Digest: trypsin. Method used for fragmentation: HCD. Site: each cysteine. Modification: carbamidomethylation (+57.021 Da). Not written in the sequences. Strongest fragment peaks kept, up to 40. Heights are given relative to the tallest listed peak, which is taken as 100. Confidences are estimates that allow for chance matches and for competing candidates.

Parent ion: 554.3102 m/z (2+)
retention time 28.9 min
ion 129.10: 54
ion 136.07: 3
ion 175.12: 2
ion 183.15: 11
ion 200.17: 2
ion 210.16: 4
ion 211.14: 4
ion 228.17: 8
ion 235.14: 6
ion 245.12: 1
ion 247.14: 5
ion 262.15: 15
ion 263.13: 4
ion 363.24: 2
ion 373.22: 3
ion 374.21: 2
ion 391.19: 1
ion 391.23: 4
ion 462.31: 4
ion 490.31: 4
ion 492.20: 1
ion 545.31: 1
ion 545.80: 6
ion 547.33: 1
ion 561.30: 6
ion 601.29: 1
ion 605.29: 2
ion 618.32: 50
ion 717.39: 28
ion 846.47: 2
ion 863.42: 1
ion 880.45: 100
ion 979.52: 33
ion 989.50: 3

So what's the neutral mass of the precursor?
Neutral mass = 2 × (m/z − 1.00728) = 1106.606 Da.

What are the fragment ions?
ion	m/z
y1	175.12
y2	262.15
y3	391.19
y5	561.30
y6	618.32
y7	717.39
y8	880.45
y9	979.52
b2	228.17
b3	391.23
b4	490.31
b5	547.33
b8	846.47
y2-NH3	245.12
y6-NH3	601.29
y8-NH3	863.42
b2-H2O	210.16
b2-NH3	211.14
b3-H2O	373.22
b3-NH3	374.21
a2	200.17
a3	363.24
a4	462.31
precursor-H2O++	545.31
precursor-NH3++	545.80
immonium Y	136.07

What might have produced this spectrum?
KVYVGGLESR
Certainty: 0.99

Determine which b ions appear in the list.
b2, b3, b4, b5 and b8.

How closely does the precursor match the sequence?
The deviation from the calculated m/z of 554.3115 is -2.3 ppm.